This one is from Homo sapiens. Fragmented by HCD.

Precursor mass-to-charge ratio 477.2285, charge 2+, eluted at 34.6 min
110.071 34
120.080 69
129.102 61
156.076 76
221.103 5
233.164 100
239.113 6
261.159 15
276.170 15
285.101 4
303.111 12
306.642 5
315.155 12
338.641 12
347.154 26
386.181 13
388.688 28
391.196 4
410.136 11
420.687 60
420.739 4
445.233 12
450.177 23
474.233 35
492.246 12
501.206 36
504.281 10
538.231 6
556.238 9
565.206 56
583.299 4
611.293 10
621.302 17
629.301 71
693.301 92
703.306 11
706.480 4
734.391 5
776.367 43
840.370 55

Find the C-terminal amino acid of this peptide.
Histidine [H].

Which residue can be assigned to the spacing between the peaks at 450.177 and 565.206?
The difference is 115.029, which corresponds to aspartate (D), residue mass 115.027.

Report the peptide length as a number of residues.
It contains 7 residues.

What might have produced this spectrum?
IFKDFM[Oxidation]H
Probability correct: 0.99

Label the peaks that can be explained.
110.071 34 imm. H
120.080 69 imm. F
129.102 61 unassigned
156.076 76 y1+
221.103 5 unassigned
233.164 100 a2+
239.113 6 y2-CH4SO+
261.159 15 b2+
276.170 15 int FK
285.101 4 y2-H2O+
303.111 12 y2+
306.642 5 unassigned
315.155 12 y5-CH4SO++
338.641 12 y5-NH3++
347.154 26 y5++
386.181 13 y3-CH4SO+
388.688 28 y6-CH4SO++
391.196 4 int FKD
410.136 11 int DFM[Oxidation]
420.687 60 y6++
420.739 4 unassigned
445.233 12 precursor-CH4SO++
450.177 23 y3+
474.233 35 unassigned
492.246 12 unassigned
501.206 36 y4-CH4SO+
504.281 10 b4+
538.231 6 int KDFM[Oxidation]
556.238 9 unassigned
565.206 56 y4+
583.299 4 unassigned
611.293 10 unassigned
621.302 17 unassigned
629.301 71 y5-CH4SO+
693.301 92 y5+
703.306 11 unassigned
706.480 4 unassigned
734.391 5 unassigned
776.367 43 y6-CH4SO+
840.370 55 y6+

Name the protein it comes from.
Pre-mRNA-processing factor 40 homolog A (PRPF40A, O75400), residues 792 to 798.

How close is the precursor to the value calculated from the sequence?
Calculation gives m/z 477.2311, hence an error of -5.5 ppm.

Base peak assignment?
The annotation at m/z 233.164 is a2+, which stands for the first 2 residues (IF), charge 1+, minus CO.

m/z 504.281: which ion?
The ion b4+ gives the peak at m/z 504.281; it corresponds to the first 4 residues (IFKD), charge 1+.